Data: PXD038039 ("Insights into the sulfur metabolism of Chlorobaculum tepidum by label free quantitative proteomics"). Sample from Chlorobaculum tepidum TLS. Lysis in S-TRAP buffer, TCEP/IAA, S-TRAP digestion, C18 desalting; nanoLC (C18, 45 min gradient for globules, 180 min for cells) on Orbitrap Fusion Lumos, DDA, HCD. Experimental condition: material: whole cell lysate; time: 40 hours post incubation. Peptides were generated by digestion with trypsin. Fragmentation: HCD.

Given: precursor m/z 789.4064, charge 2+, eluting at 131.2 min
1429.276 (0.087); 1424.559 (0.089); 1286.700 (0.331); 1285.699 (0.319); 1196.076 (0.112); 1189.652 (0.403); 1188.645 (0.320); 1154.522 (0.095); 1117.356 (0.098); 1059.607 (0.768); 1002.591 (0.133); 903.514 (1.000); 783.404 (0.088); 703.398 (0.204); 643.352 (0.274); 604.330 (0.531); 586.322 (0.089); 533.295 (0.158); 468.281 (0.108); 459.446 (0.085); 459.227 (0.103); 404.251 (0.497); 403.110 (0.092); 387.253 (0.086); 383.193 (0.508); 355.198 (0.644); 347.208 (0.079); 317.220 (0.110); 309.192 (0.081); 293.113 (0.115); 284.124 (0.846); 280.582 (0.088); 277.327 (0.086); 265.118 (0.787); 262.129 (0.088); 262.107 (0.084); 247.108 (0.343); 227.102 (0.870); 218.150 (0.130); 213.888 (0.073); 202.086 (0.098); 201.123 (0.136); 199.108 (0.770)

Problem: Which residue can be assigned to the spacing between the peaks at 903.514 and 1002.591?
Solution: The peaks are 99.077 apart, matching valine (V) with residue mass 99.068.

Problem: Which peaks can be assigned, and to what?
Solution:
mz,ion
317.220,y3 +GLK
404.251,y4 +S
533.295,y5 +E
604.330,y6 +A
703.398,y7 +V
903.514,y9 +LS
1002.591,y10 +V
1059.607,y11 +G
1188.645,y12 +E
1285.699,y13 +P
643.352,y13++
293.113,b2 +EY
586.322,y6-H2O
265.118,a2
199.108,PE-CO internal
201.123,LS internal
227.102,PE internal
284.124,PEG internal
383.193,PEGV internal
1189.652,y12 M+1
1286.700,y13 M+1

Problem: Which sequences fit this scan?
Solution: EYPEGVLSVAESGLK
Probability: 0.99

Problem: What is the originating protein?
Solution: Indole-3-glycerol phosphate synthase (trpC, Q8KBW1), residues 208 to 222.

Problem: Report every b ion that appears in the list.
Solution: b2.